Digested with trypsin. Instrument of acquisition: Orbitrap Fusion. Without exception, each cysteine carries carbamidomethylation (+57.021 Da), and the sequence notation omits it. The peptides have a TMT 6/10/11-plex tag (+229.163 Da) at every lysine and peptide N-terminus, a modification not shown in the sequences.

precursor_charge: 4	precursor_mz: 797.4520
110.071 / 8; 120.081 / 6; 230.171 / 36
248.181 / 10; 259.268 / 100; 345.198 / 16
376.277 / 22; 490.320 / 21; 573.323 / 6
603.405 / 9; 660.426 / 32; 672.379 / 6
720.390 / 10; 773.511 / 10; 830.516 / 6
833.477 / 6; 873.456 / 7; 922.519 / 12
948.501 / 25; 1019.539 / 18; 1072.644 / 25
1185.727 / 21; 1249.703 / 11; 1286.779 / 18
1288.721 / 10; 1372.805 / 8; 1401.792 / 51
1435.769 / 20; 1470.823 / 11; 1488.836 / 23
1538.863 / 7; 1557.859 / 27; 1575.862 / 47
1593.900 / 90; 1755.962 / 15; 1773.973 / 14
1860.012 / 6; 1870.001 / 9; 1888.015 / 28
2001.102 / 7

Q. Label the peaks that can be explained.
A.
230.17: cleaved tag
376.28: y1
490.32: y2
603.41: y3
660.43: y4
773.51: y5
830.52: b3
1072.64: b5
1185.73: b6
1286.78: b7
1401.79: b8
1470.82: b9-18
1488.84: b9
1557.86: b10-18
1575.86: b10
1593.90: prec^2
1755.96: b12-18
1773.97: b12
1860.01: a13
1870.00: b13-18
1888.02: b13
2001.10: b14

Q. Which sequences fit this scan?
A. NKELEITN(+0.98)SSPTNIEVNALGINK 95%

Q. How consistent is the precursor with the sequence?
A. The m/z calculates to 797.4511, so the error is +1.2 ppm.

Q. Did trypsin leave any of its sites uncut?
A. 1 in total, after K2.

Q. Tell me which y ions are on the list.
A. y1, y2, y3, y4 and y5.